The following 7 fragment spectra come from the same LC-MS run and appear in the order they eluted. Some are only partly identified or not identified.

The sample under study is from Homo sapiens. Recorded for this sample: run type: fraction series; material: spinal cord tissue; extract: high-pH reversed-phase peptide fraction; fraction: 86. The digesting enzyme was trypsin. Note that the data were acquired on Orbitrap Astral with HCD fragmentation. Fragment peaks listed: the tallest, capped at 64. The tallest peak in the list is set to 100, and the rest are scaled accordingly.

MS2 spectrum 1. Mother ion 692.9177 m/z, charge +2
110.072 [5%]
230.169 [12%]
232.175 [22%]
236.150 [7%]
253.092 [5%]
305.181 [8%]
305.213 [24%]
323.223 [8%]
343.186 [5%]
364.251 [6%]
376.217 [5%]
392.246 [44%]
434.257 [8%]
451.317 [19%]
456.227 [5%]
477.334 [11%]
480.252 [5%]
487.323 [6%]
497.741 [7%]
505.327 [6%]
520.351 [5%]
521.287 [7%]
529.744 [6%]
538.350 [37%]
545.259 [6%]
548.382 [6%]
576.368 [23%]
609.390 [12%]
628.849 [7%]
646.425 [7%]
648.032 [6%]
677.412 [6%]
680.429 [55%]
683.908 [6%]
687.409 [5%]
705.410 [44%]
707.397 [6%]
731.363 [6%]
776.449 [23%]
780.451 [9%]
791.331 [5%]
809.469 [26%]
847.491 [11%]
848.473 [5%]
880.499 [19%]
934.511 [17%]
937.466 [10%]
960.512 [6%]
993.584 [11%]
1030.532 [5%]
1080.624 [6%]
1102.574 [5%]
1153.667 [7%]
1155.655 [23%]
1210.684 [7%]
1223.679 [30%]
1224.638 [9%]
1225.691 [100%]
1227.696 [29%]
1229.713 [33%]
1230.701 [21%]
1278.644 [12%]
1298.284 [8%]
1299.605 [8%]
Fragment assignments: 451.317: y1 +K[TMTpro], 538.350: y2 +S, 609.390: y3 +A, 680.429: y4 +A, 809.469: y5 +E, 880.499: y6 +A, 993.584: y7 +L, 392.246: b1 +[TMTpro]-S, 505.327: b2 +L, 576.368: b3 +A, 705.410: b4 +E, 776.449: b5 +A, 847.491: b6 +A, 934.511: b7 +S, 520.351: y2-H2O, 487.323: b2-H2O, 687.409: b4-H2O, 364.251: a1, 477.334: a2, 548.382: a3, 677.412: a4, 683.908: p-H2O^2, 305.213: tag ion
ID: [TMTpro]-SLAEAASK[TMTpro]
Est. probability: 99%
Alternative assignments: none in contention
Modified residues: a TMTpro tag on the N-terminus and a TMTpro tag on K8
Bonds covered: 7 of 7
From protein: Carbonic anhydrase 1 (CA1, P00915)
Protein's organism: Homo sapiens
Cleavage: one end was not made by the enzyme

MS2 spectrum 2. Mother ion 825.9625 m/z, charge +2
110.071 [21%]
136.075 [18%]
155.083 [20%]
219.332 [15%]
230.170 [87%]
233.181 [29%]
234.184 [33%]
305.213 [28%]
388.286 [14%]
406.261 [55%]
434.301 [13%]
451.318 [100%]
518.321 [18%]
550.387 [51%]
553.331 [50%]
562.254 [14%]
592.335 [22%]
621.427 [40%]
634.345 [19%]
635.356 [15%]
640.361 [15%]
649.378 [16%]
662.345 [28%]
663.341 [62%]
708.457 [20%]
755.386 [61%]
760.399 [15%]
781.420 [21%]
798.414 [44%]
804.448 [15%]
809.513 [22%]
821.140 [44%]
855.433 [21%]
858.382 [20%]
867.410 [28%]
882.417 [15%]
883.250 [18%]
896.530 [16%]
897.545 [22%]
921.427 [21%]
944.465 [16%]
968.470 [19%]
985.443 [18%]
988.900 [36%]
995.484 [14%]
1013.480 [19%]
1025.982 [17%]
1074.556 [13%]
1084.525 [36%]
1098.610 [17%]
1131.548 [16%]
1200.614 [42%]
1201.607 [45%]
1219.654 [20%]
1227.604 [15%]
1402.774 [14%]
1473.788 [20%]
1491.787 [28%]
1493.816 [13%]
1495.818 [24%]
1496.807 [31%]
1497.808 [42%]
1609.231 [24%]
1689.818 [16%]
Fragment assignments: 451.318: y1 +K[TMTpro], 550.387: y2 +V, 621.427: y3 +A, 708.457: y4 +S, 809.513: y5 +T, 896.530: y6 +S, 1098.610: y8 +SD, 406.261: b1 +[TMTpro]-T, 553.331: b2 +F, 640.361: b3 +S, 755.386: b4 +D, 1200.614: b9, 434.301: y1-NH3, 305.213: tag ion, 1201.607: b9 iso1
ID: [TMTpro]-TFSDSTSAVK[TMTpro]
Est. probability: 99%
Alternative assignments: none in contention
Modified residues: a TMTpro tag on the N-terminus and a TMTpro tag on K10
Bonds covered: 9 of 9
From protein: Microtubule-associated protein 1B (MAP1B, P46821)
Protein's organism: Homo sapiens
Cleavage: one end was not made by the enzyme

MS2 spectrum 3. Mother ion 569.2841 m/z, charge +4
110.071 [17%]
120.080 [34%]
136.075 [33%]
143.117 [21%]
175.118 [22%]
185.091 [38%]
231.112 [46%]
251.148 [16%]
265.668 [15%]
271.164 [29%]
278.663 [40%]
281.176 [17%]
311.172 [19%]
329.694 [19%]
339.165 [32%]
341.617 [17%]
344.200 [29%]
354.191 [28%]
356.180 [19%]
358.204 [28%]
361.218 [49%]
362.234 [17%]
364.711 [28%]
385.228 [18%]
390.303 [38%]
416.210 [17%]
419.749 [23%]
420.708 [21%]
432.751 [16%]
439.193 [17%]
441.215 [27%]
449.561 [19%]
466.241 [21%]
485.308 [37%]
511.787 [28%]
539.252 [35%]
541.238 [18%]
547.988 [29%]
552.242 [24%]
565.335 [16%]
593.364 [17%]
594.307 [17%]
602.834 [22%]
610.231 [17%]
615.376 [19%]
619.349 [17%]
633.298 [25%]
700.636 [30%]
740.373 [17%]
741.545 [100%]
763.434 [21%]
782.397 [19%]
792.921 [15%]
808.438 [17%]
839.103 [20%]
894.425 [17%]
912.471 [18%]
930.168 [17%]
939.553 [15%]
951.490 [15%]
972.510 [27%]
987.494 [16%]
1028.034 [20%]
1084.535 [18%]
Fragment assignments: none
ID: no peptide assigned

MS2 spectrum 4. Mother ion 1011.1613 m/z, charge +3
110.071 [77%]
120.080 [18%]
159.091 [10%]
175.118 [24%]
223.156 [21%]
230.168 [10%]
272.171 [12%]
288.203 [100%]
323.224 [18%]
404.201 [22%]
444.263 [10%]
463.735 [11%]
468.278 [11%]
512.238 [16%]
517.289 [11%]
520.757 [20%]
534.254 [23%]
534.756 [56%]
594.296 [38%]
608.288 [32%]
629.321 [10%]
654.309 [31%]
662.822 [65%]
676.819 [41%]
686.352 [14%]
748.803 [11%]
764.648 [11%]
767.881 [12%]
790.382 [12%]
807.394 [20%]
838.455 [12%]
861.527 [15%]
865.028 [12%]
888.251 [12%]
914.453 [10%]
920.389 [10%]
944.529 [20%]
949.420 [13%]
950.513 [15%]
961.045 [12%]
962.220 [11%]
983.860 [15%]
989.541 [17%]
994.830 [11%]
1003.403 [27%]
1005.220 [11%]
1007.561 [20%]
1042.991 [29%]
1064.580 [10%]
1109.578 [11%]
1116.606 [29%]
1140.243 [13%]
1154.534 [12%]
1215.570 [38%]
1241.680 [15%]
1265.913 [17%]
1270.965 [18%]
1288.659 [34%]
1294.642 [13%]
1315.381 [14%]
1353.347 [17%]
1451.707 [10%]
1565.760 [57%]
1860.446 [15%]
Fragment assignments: 175.118: y1 +R, 288.203: y2 +L, 629.321: y5 +PED, 686.352: y6 +G, 1116.606: y10, 1288.659: y12 +GD, 1451.707: y13 +Y, 1565.760: y14 +N, 468.278: b1 +[TMTpro]-Y, 807.394: b4 +SHD, 404.201: b4^2, 534.756: b6^2 +FN, 1215.570: b7 +F, 608.288: b7^2, 676.819: b8^2 +H, 790.382: b10^2 +IN, 1042.991: b15^2, 949.420: b13-NH3^2, 110.071: imm H, 120.080: imm F
ID: [TMTpro]-YSHDFNFHINYGDLGFLGPEDLR isolated at M+1
Est. probability: 99%
Alternative assignments: none in contention
Modified residues: a TMTpro tag on the N-terminus
Bonds covered: 14 of 22
From protein: Hypoxia up-regulated protein 1 (HYOU1, Q9Y4L1)
Protein's organism: Homo sapiens

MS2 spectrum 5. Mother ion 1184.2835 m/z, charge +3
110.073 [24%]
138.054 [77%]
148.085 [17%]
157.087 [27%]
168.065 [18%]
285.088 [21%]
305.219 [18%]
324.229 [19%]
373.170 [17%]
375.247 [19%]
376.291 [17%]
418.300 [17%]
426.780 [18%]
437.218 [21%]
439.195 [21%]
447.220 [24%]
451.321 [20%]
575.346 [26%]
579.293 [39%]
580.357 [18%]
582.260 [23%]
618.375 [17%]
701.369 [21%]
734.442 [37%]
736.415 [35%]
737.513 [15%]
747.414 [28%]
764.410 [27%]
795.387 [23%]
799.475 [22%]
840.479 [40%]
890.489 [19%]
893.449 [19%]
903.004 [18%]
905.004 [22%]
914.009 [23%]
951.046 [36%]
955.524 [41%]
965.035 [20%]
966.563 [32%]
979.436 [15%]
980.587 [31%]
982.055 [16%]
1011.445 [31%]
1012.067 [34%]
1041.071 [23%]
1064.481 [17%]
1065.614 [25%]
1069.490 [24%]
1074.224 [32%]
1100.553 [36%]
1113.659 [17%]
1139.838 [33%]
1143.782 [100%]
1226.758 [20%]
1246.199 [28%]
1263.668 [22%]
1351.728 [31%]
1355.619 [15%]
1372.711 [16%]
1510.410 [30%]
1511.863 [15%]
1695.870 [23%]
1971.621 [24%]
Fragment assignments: 575.346: y5, 737.513: b1 +[TMTpro]-K[TMTpro], 426.780: b2^2 +D, 1113.659: b4 +FN, 1226.758: b5 +L, 914.009: b10^2, 840.479: b9-H2O^2, 905.004: b10-H2O^2, 955.524: b11-H2O^2, 1012.067: b12-H2O^2, 1041.071: b13-NH3^2
ID: [TMTpro]-K[TMTpro]DFNLLEQTETLGVGYGC[Carbamidomethyl]PEDSLISR isolated at M+1
Est. probability: 50%
Alternative assignments: none of these, probability 50%

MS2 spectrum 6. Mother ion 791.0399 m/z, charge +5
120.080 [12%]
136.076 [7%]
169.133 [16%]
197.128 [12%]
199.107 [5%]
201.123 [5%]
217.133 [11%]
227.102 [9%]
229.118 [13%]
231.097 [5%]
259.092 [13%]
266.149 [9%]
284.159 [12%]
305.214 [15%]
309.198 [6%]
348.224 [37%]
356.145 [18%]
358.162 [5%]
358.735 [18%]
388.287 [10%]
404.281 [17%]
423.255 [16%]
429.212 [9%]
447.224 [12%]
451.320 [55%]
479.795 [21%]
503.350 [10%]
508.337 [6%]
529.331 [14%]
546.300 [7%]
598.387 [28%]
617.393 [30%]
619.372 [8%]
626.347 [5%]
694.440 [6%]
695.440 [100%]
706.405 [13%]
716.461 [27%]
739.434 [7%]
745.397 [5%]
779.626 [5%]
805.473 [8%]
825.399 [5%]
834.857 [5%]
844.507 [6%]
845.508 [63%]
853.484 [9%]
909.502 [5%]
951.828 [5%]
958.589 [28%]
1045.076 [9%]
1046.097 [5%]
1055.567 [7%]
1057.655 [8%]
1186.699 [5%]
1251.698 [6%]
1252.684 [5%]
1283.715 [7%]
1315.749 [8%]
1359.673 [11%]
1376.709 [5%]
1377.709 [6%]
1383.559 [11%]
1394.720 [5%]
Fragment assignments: 451.320: y1 +K[TMTpro], 598.387: y2 +F, 695.440: y3 +P, 348.224: y3^2, 1045.076: y13^2, 404.281: b1 +[TMTpro]-V, 503.350: b2 +V, 617.393: b3 +N, 716.461: b4 +V, 845.508: b5 +E, 958.589: b6 +I, 1057.655: b7 +V, 1186.699: b8 +E, 1315.749: b9 +E, 1283.715: b18^2, 169.133: internal PV-CO, 197.128: internal PV, 199.107: internal EP-CO, 201.123: internal VE-CO, 227.102: internal EP, 229.118: internal VE, 231.097: internal EE-CO, 259.092: internal EE, 266.149: internal PVS-H2O, 284.159: internal PVS, 356.145: internal EEP, 358.162: internal VEE, 447.224: internal PVSY, 619.372: internal GEK[TMTpro], 706.405: internal SGEK[TMTpro], 120.080: imm F, 136.076: imm Y, 305.214: tag ion
ID: [TMTpro]-VVNVEIVEEPVSYVSGEK[TMTpro]PEEFSVPFK[TMTpro] isolated at M+2
Est. probability: 99%
Alternative assignments: none in contention
Modified residues: a TMTpro tag on the N-terminus, a TMTpro tag on K18 and a TMTpro tag on K27
Bonds covered: 14 of 26
From protein: Synemin (SYNM, O15061)
Protein's organism: Homo sapiens

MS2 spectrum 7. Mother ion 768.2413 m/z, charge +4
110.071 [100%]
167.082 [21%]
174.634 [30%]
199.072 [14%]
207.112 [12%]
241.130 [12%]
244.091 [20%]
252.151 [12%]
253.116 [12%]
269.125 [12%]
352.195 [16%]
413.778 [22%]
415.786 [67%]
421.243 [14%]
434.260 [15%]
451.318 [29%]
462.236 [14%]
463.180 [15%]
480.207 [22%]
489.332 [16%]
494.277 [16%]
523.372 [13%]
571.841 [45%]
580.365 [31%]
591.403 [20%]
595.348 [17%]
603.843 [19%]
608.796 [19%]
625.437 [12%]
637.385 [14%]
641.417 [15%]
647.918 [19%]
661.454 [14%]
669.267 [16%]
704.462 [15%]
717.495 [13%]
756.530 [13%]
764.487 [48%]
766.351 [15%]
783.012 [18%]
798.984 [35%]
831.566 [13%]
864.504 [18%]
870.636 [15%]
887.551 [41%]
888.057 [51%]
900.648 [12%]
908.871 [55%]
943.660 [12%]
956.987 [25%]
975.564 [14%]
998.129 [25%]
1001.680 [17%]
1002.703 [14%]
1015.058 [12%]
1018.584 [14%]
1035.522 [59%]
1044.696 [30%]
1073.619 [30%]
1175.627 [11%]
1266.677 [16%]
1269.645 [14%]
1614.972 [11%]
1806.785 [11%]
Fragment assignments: 451.318: y1 +K[TMTpro], 637.385: y3 +DA, 864.504: y5 +NL, 1018.584: y7 +PG, 887.551: y11^2, 717.495: b4, 943.660: b6 +LL, 1044.696: b7 +T, 647.918: b9^2 +HL, 269.125: internal PGN, 352.195: internal LTH, 756.530: internal PLLK[TMTpro], 110.071: imm H, 888.057: y11^2 iso1
ID: [TMTpro]-VISLLLTHLPLLK[TMTpro]PGNLDAK[TMTpro] isolated at M+2
Est. probability: 70%
Alternative assignments: none of these, probability 30%